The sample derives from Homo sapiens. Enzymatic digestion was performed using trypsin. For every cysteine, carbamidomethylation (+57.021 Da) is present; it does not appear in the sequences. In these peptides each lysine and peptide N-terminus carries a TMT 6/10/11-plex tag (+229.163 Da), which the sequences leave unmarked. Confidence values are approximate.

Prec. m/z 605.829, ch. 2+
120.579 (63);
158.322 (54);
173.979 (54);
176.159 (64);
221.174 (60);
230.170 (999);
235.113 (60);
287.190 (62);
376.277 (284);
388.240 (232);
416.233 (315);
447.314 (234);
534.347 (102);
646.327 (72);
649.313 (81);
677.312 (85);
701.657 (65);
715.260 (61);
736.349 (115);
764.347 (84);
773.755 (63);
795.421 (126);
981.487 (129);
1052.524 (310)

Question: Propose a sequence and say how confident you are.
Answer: GETCSAK
Chance of being right: 0.95
Next best: none in contention

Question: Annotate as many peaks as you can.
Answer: tag ion (230.170) | b2 (416.233) | y1 (376.277) | y2 (447.314) | a2 (388.240) | y5 (795.421) | a5 (736.349) | y3 (534.347) | b4 (677.312) | b5 (764.347) | b1 (287.190)

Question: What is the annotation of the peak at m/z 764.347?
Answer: That's b5 at m/z 764.347, in other words the first 5 residues (GETCS), charge 1+.

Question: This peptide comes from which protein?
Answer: Polycomb group RING finger protein 3 (PCGF3, Q3KNV8), residues 110 to 116.

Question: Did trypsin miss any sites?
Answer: No site was missed.

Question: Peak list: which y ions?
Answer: y1, y2, y3 and y5.